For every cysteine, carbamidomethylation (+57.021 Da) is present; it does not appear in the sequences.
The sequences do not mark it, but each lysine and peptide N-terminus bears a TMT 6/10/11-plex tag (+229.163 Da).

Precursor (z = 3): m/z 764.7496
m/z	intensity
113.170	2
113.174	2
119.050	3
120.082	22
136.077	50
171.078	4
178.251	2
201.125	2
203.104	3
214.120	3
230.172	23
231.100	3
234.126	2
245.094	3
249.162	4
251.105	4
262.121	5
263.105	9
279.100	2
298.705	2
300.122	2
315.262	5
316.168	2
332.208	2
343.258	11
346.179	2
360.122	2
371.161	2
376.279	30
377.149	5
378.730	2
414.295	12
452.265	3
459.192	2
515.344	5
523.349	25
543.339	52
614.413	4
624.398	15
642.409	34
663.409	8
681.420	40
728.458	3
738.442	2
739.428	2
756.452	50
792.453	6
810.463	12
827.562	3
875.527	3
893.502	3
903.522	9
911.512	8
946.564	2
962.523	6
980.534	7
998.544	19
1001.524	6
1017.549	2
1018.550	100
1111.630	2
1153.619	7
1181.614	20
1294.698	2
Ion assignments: 120.082 -> immonium F | 136.077 -> immonium Y | 201.125 -> internal IS | 203.104 -> internal TE-28 | 214.120 -> internal VN | 230.172 -> tag ion | 231.100 -> internal TE | 234.126 -> internal NF-28 | 251.105 -> internal DY-28 | 262.121 -> internal NF | 263.105 -> internal FD | 279.100 -> internal DY | 315.262 -> a1 | 332.208 -> y4-18^2+ | 343.258 -> b1 | 376.279 -> y1 | 377.149 -> internal NFD | 414.295 -> b2 | 515.344 -> a3 | 523.349 -> y2 | 543.339 -> b3 | 614.413 -> a4 | 624.398 -> y3 | 642.409 -> b4 | 663.409 -> y4-18 | 681.420 -> y4 | 728.458 -> a5 | 738.442 -> b5-18 | 739.428 -> b5-17 | 756.452 -> b5 | 792.453 -> y5-18 | 810.463 -> y5 | 875.527 -> a6 | 893.502 -> y6-18 | 903.522 -> b6 | 911.512 -> y6 | 980.534 -> y7-18 | 998.544 -> y7 | 1001.524 -> b7-17 | 1018.550 -> b7 | 1111.630 -> y8 | 1153.619 -> a8 | 1181.614 -> b8 | 1294.698 -> b9
Proposed sequence: IAEVNFDYISTEGTFK
Assignment confidence: 99%
Mods: only the fixed ones
Calculated mass: 2291.2091 Da
Precursor mass error: +7.8 ppm
Cleavages seen: 15 of 15
Observed mass: 2291.227 Da

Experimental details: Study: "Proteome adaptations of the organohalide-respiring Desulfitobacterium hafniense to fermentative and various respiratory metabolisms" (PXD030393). The sample is from Desulfitobacterium hafniense DCB-2. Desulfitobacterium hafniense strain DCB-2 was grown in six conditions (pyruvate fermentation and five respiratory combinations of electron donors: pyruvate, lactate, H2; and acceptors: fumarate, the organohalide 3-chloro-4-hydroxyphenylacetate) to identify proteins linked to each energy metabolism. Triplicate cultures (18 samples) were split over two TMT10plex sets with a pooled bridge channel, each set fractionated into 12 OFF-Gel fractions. For digestion, trypsin was used. Instrument: Orbitrap Fusion Lumos (fragmentation by HCD).